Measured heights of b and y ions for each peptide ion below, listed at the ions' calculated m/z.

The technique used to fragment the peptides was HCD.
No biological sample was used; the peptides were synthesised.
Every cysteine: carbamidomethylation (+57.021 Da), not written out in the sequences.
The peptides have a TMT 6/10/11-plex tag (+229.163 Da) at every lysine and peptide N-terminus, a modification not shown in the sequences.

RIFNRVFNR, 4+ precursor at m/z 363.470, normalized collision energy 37
175.119 87 (y_1), 193.639 36 (b_1^2+), 250.181 5 (b_2^2+), 289.162 46 (y_2), 306.194 24 (b_5^3+), 323.716 15 (b_3^2+), 346.204 11 (y_5^2+), 380.737 34 (b_4^2+), 386.271 10 (b_1), 403.225 29 (y_6^2+),
436.230 100 (y_3), 476.759 42 (y_7^2+), 533.301 30 (y_8^2+), 535.299 49 (y_4), 760.467 24 (b_4)

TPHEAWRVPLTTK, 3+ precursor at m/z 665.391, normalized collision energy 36
283.168 3 (b_3^2+), 331.218 54 (b_1), 347.690 10 (b_4^2+), 376.276 25 (y_1), 383.208 16 (b_5^2+), 394.758 5 (y_5^2+), 444.292 2 (y_6^2+), 476.248 4 (b_6^2+), 477.323 14 (y_2), 522.342 3 (y_7^2+),
554.298 30 (b_7^2+), 565.330 7 (b_3), 578.371 21 (y_3), 603.833 5 (b_8^2+), 615.382 5 (y_8^2+), 650.901 27 (y_9^2+), 652.359 2 (b_9^2+), 691.455 8 (y_4), 694.372 14 (b_4), 708.901 2 (b_10^2+),
715.422 12 (y_10^2+), 759.425 2 (b_11^2+), 765.409 9 (b_5), 783.951 8 (y_11^2+), 788.508 61 (y_5), 809.949 3 (b_12^2+), 832.478 100 (y_12^2+), 887.576 17 (y_6), 951.489 5 (b_6), 1429.836 2 (y_10)

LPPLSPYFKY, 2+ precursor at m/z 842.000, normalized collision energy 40
343.254 100 (b_1), 440.307 11 (b_2), 473.765 6 (y_5^2+), 517.281 3 (y_6^2+), 539.339 35 (y_2), 622.350 2 (y_8^2+), 650.444 4 (b_4), 670.876 14 (y_9^2+), 686.407 36 (y_3), 737.476 10 (b_5),
849.471 12 (y_4), 946.524 60 (y_5), 1033.556 24 (y_6), 1146.640 6 (y_7), 1243.692 11 (y_8), 1340.745 14 (y_9)

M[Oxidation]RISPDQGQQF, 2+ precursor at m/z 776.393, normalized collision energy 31
166.086 16 (y_1), 294.145 31 (y_2), 473.255 92 (b_6^2+), 537.284 14 (b_7^2+), 565.795 13 (b_8^2+), 607.283 30 (y_5), 629.824 46 (b_9^2+), 693.854 100 (b_10^2+), 733.423 22 (b_4), 819.363 40 (y_7),
945.503 68 (b_6), 1073.561 20 (b_7), 1130.583 14 (b_8), 1175.580 14 (y_10), 1258.641 29 (b_9)

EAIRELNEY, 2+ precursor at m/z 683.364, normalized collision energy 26
182.081 6 (y_1), 311.124 3 (y_2), 350.221 9 (b_4^2+), 359.213 18 (b_1), 414.742 13 (b_5^2+), 425.167 4 (y_3), 430.250 10 (b_2), 471.285 5 (b_6^2+), 528.306 19 (b_7^2+), 543.334 15 (b_3),
592.827 100 (b_8^2+), 699.435 3 (b_4), 823.394 4 (y_6), 828.478 1 (b_5), 936.479 4 (y_7), 941.562 3 (b_6), 1007.516 13 (y_8), 1055.605 3 (b_7), 1184.647 2 (b_8)

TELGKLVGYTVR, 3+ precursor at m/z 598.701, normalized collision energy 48
175.119 100 (y_1), 274.187 14 (y_2), 331.218 28 (b_1), 375.235 7 (y_3), 460.260 48 (b_2), 494.316 64 (b_5^2+), 538.298 5 (y_4), 550.858 39 (b_6^2+), 573.345 15 (b_3), 595.320 17 (y_5),
600.392 15 (b_7^2+), 611.379 3 (y_9^2+), 628.903 20 (b_8^2+), 630.366 14 (b_4), 667.922 3 (y_10^2+), 694.388 12 (y_6), 710.434 5 (b_9^2+), 732.443 3 (y_11^2+), 807.472 9 (y_7), 1221.752 2 (y_9)